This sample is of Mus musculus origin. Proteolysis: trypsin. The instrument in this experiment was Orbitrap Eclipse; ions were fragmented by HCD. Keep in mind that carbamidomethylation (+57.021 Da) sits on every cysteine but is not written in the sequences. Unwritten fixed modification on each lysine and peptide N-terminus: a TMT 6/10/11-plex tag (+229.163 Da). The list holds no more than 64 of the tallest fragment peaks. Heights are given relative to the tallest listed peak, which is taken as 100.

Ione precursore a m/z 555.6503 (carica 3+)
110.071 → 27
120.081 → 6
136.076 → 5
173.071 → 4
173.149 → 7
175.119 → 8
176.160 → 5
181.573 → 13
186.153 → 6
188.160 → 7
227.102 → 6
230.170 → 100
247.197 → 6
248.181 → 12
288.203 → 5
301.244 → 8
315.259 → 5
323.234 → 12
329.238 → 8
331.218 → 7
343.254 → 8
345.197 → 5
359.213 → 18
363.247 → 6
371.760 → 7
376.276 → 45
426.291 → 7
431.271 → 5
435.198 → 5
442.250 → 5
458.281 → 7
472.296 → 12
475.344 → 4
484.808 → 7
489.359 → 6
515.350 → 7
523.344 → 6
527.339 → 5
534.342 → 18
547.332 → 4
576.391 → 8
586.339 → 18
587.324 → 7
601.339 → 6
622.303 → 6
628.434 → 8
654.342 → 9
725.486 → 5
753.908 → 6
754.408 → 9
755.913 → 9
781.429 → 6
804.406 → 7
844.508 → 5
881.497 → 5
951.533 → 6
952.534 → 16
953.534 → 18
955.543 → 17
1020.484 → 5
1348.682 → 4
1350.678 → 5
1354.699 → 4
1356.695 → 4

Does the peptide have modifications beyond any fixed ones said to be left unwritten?
Reportable modification: yes; dioxidation on W4.

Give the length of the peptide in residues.
The peptide is 9 residues long.

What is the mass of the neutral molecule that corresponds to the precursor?
Multiplying (m/z − 1.00728) by 3 gives a neutral mass of 1663.929 Da.

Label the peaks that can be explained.
y1 = 376.28 | y3++ = 323.23 | y5++ = 431.27 | b1 = 359.21 | b2 = 472.30 | b3 = 586.34 | b4 = 804.41 | b6 = 1020.48 | y2-NH3 = 515.35 | y3-NH3 = 628.43 | y5-NH3 = 844.51 | a1 = 331.22 | intact tag = 230.17

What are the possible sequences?
ELNW(diox)SELRK
Est. probability: 0.90